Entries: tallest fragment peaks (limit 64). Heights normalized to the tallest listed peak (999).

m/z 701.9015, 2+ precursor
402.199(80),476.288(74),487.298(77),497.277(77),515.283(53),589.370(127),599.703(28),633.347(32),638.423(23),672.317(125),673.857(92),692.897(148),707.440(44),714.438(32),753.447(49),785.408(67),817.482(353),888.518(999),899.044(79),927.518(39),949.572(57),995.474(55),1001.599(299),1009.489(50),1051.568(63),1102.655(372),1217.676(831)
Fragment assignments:
476.29: y4
589.37: y5
817.48: y7
888.52: y8
1001.60: y9
1102.66: y10
1217.68: y11
402.20: b4
515.28: b5
927.52: b9
497.28: b5-18
692.90: p-18(2+)
ID: GKDTIADIITSIR 99%
Modifications: none; Chemical formula: C60H107N17O21; Mass error: +4.1 ppm; Bond coverage: 7 of 12; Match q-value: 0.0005; Organism: Arabidopsis thaliana; Observed mass: 1401.788 Da; Order taken from the database: G1-K2, D7-I8, T10-R13

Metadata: The sample was sourced from Arabidopsis thaliana. Sample details: material: rosette leaf, StrepTactin affinity eluate. Cleaved with trypsin. Note that the instrument was Q Exactive.